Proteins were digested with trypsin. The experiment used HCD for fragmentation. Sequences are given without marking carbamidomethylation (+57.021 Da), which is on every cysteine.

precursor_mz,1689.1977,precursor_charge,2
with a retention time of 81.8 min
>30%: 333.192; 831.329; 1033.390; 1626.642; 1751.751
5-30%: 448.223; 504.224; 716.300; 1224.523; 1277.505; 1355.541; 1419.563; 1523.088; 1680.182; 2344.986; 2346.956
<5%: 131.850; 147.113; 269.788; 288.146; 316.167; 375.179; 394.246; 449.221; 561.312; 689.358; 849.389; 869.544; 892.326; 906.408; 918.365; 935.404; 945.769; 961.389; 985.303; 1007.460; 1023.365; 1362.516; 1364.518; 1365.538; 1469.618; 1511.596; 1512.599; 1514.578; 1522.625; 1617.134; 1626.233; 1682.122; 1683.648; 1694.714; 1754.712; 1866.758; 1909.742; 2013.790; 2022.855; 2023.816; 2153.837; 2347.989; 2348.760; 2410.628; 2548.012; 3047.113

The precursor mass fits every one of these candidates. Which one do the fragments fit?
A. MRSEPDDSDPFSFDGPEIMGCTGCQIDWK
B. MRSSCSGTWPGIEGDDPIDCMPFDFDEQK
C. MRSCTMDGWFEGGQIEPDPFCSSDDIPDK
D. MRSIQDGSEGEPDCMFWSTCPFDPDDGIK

The answer is A. b and y ions matched to peaks: 30 for A, 3 for B, 3 for C and 4 for D.

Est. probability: 99%
Ions assigned: 147.113 [y1]; 288.146 [b2]; 316.167 [y2-NH3]; 333.192 [y2]; 375.179 [b3]; 448.223 [y3]; 504.224 [b4]; 561.312 [y4]; 689.358 [y5]; 716.300 [b6]; 831.329 [b7]; 849.389 [y6]; 906.408 [y7]; 918.365 [b8]; 1007.460 [y8]; 1033.390 [b9]; 1224.523 [y10]; 1277.505 [b11]; 1355.541 [y11]; 1364.518 [b12]; 1511.596 [b13]; 1512.599 [b13 13C]; 1514.578 [b27-NH3++]; 1523.088 [b27++]; 1626.642 [b14]; 1680.182 [precursor-H2O++]; 1683.648 [b15]; 1694.714 [y14]; 1751.751 [y15]; 1866.758 [y16]; 1909.742 [b17]; 2022.855 [b18]; 2153.837 [b19]; 2344.986 [y20]